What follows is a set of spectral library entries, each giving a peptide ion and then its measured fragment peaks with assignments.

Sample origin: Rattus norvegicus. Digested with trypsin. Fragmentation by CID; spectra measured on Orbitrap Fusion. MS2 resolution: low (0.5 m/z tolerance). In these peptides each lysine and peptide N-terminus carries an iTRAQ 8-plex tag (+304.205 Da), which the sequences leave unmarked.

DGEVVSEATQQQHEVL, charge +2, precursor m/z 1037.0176
420.31 158 b1
606.35 86 b3
613.40 73
705.44 169 b4
804.47 173 b5
805.54 126
827.51 84 y15^2
828.48 100
829.50 94
843.44 109
843.93 108
857.47 170 b13^2
858.02 104
858.55 79
871.48 109
872.49 114
875.55 74
901.47 86
902.63 93
904.72 76
908.54 70
912.81 105
913.49 76
914.58 167
915.57 128
921.99 668 b14^2
922.48 776
922.99 141
932.61 672
933.54 717
934.58 128
935.67 97
936.62 283
937.63 184
958.03 93
962.48 113
963.02 87
971.53 704 b15^2
972.03 999
972.56 205
975.51 70
977.60 73
988.08 89
992.69 117
993.56 97
1001.50 122
1007.66 83
1018.55 695
1018.95 79
1019.54 994
1020.16 75
1020.58 128 b7
1028.06 165 precursor-18^2
1028.53 148
1053.73 108 y9
1054.11 70
1091.63 92 b8
1269.67 154 y11
1270.56 76 y11 iso1
1320.75 98 b10
1448.81 111 b11
1576.81 142 b12
1653.81 85 y15
1654.80 76 y15 iso1
Estimated confidence: secure

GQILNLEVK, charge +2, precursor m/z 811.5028
451.31 294 y1
490.36 133 b2
550.41 173 y2
551.38 74 y2 iso1
561.36 95
603.40 189 b3
655.35 106
679.45 82 y3
697.40 81
707.50 119
708.54 117
716.51 107 b4
717.33 83
726.91 148
732.48 81
759.90 270
760.44 66
760.89 71
775.32 74
778.63 81
779.36 161
782.21 85
790.02 84
792.60 80 y4
793.42 193
794.42 184
802.44 249 precursor-18^2
803.01 316
803.46 278
803.95 118
830.57 76 b5
831.54 89
841.34 85
906.59 152 y5
907.65 73 y5 iso1
911.27 999
911.69 524
912.03 647
933.95 140
934.43 81
943.58 152 b6
944.63 85 b6 iso1
956.59 93
957.12 93
979.94 97
1019.71 129 y6
1020.58 90 y6 iso1
1064.64 71
1072.63 190 b7
1073.58 118 b7 iso1
1132.70 116 y7
1133.74 68 y7 iso1
1171.69 231 b8
1172.70 127 b8 iso1
1173.72 85
1317.90 388
1318.81 526
1319.86 215
1399.85 102
1400.81 108
1401.90 73
1403.85 163
1404.90 176
1474.84 70
Estimated confidence: secure

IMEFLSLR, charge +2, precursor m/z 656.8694
205.27 53
305.16 70
375.26 78 y3
385.23 593
390.34 102 a1
418.33 509 b1
419.32 90 b1 iso1
474.42 107
475.23 90
527.32 67
531.27 255 b2-18
531.71 107
532.26 65
549.40 83 b2
550.46 53
552.41 112
553.36 131
553.66 61
569.40 194
569.85 135
570.32 103
605.35 69
613.02 97
613.41 103
614.44 134
635.40 223 y5
635.93 74
636.38 101
638.43 117
639.32 144
647.44 93
647.92 218 precursor-18^2
648.38 158
648.86 89
678.39 197 b3
764.49 152 y6
801.96 59
824.01 62
884.47 53
895.55 896 y7
896.50 502 y7 iso1
897.52 65
903.56 65
938.57 62 b5
941.79 139
942.35 59
1007.64 98 b6-18
1008.60 999
1009.62 576
1010.61 81
1025.68 65 b6
1032.79 69
1052.73 82
1061.50 54
1090.58 182
1091.65 121
1094.70 53
1097.71 53
1098.52 53
1120.70 71 b7-18
1147.70 58
1164.68 215
1165.68 177
1170.63 70
Estimated confidence: probable

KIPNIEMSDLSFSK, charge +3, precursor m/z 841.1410
369.32 124 b1^2
425.85 247 b2^2
451.39 195 y1
538.37 320 y2
560.22 116
587.94 122 b5^2
652.42 377 b6^2
652.98 181
685.46 316 y3
686.50 138 y3 iso1
717.96 188 b7^2
718.46 176
737.52 311 b1
761.48 128 b8^2
769.56 143
770.05 154
772.51 626 y4
773.49 231 y4 iso1
818.43 116
818.96 926 b9^2
819.48 639
819.98 375
820.54 136
823.32 210
825.52 124
828.97 191
829.53 171
829.97 176
850.63 243 b2
875.49 533 b10^2
875.99 335
876.53 236
885.55 335 y5
886.62 140 y5 iso1
910.05 179 b11-18^2
910.56 156
911.03 140
919.03 292 b11^2
919.53 232
920.07 200
961.40 196
961.94 999
962.34 398
962.85 192
983.52 165 y6-17 or b12-18^2
984.04 192
992.51 140 b12^2
993.19 120
1000.56 186 y6
1027.03 122 b13-18^2
1036.09 150 b13^2
1087.58 225 y7
1088.59 134 y7 iso1
1109.11 433
1109.60 586
1110.14 230
1110.71 124
1150.62 149
1152.16 130
1152.66 159
1187.61 124
1190.66 127
1218.70 147 y8
1671.85 116 y12
Estimated confidence: secure

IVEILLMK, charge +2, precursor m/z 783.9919
418.35 773 b1
451.35 571 y1
517.44 453 b2
548.39 171
582.41 560 y2
583.44 203 y2 iso1
646.48 526 b3
647.42 204 b3 iso1
652.32 250
679.43 160
680.34 398
680.66 254
681.42 340
695.50 397 y3
696.53 150 y3 iso1
697.33 282
717.47 205
719.10 141
719.61 227
739.36 335
740.72 205
748.08 210
759.55 618 b4
760.51 418
763.42 163
765.69 174
766.36 602
767.22 265
767.53 247
769.37 188
769.76 149
770.72 142
773.37 150
774.44 231
775.01 419 precursor-18^2
775.50 340
776.00 197
776.47 143
808.54 474 y4
829.41 157
872.61 430 b5
873.58 345
882.37 212
882.83 146
921.61 252 y5
924.57 198
925.10 187
925.62 231
985.67 735 b6
986.69 366 b6 iso1
1050.74 511 y6
1051.70 269 y6 iso1
1116.75 314 b7
1117.71 352
1149.77 985 y7
1150.77 502 y7 iso1
1151.75 276
1262.85 999
1263.87 878
1264.85 331
1348.87 521
1349.86 484
1424.89 223
1426.86 148
Estimated confidence: secure

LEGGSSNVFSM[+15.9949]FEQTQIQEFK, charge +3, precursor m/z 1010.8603
418.32 129 b1
451.34 410 y1
547.41 126 b2
598.54 477 y2
599.46 191 y2 iso1
727.49 421 y3
837.53 135 y4-18
838.56 155 y4-17
855.57 852 y4
856.55 333 y4 iso1
875.57 143
906.60 172
907.51 223
918.52 130 y12^2
949.58 153 b7
950.54 177 y5-18
951.42 140
959.57 197
966.49 146
968.02 300 b15^2
968.61 931 y5
969.02 262
969.47 249
979.49 160
990.19 174
992.11 201 y13^2
992.59 308
993.11 152
993.59 324
994.51 154
999.13 255
999.57 273
1001.01 190
1001.62 166
1032.08 149 b16^2
1048.66 508 b8
1049.55 145 b8 iso1
1079.64 229 y6-17 or b17-18^2
1080.58 128
1088.60 659 b17^2
1089.12 999
1089.64 465
1096.67 321 y6
1097.70 165 y6 iso1
1195.71 417 b9
1196.53 135 b9 iso1
1196.87 228
1197.77 248 y7
1217.17 310 b19^2
1217.67 466
1218.10 288
1290.68 207 b20^2
1291.23 190
1363.76 455
1364.22 505
1364.75 588
1404.68 126
1405.24 179
1405.78 184
1406.74 439
1407.26 523
1407.75 434
1429.76 158 b11
1576.84 137 b12
Estimated confidence: secure